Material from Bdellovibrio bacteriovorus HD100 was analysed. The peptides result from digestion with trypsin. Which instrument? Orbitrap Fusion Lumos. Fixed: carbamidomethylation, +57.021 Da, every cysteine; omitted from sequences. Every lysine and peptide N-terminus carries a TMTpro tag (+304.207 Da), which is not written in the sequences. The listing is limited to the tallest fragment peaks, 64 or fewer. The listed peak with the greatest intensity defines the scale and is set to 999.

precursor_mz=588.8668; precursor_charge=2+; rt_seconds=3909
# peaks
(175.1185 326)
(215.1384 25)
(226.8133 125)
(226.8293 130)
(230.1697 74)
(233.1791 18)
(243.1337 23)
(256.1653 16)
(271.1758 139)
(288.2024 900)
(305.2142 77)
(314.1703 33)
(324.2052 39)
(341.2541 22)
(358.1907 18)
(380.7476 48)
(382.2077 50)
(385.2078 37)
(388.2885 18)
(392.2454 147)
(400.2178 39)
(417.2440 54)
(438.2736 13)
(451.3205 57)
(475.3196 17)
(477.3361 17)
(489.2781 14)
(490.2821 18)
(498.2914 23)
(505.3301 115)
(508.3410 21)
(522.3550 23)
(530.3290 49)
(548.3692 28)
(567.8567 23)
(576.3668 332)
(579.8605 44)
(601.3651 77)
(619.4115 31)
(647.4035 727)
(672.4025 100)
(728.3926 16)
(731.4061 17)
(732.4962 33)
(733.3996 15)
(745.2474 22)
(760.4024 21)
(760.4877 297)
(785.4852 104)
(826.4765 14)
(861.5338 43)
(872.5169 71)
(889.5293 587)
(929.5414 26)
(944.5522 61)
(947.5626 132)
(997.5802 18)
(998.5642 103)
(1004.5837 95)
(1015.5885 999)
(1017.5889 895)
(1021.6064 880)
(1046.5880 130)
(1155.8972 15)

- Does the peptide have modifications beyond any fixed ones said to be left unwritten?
  Nope.

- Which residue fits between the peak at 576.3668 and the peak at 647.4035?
  Gap: 71.0367 | Match: alanine (A) | Residue mass: 71.0371

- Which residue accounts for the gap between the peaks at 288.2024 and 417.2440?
  For a gap of 129.0416, the match is glutamate (E), with residue mass 129.0426.

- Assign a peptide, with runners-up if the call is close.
  1) SLAAIEIR | confident, 99%

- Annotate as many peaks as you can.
  175.1185: y1
215.1384: int(IE-CO)
243.1337: int(IE)
256.1653: int(LAA)
271.1758: y2-NH3
288.2024: y2
305.2142: intact tag
314.1703: int(AIE)
385.2078: int(AAIE)
392.2454: b1
400.2178: y3-NH3
417.2440: y3
477.3361: a2
505.3301: b2
530.3290: y4
548.3692: a3
576.3668: b3
579.8605: parent-H2O++
601.3651: y5
619.4115: a4
647.4035: b4
672.4025: y6
732.4962: a5
760.4877: b5
785.4852: y7
861.5338: a6
889.5293: b6